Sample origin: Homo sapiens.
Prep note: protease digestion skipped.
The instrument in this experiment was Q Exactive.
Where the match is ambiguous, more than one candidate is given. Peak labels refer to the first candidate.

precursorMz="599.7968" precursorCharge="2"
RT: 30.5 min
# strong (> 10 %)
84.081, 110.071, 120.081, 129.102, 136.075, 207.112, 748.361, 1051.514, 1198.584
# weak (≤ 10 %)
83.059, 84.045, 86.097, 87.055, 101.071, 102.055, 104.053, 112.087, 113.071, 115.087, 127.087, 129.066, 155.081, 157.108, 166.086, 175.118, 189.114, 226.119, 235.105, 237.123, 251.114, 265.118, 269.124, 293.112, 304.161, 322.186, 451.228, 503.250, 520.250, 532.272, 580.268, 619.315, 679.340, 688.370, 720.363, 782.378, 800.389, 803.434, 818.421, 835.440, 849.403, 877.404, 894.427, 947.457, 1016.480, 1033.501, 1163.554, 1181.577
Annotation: y1 (166.086), y2 (322.186), y3 (451.228), y4 (580.268), y5 (679.340), y6 (835.440), b2 (235.105), b4 (520.250), b5 (619.315), b6 (748.361), b7 (877.404), b8 (1033.501), y6-NH3 (818.421), y7-NH3 (947.457), b8-NH3 (1016.480), a2 (207.112), a6 (720.363), a7 (849.403), precursor (1198.584), imm. E-H2O (84.045), imm. E (102.055), imm. R-NH3 (112.087), imm. F (120.081), imm. Y (136.075)
First choice: AYERVEERF - confident, 99%
Mods: none; Calculated mass: 1197.5778 Da; Bonds covered: 7 of 8; Protein match: Zinc finger SWIM domain-containing protein 5 (ZSWIM5, Q9P217); Protein positions: 78-86; Taxon: Homo sapiens; Precursor neutral mass: 1197.579 Da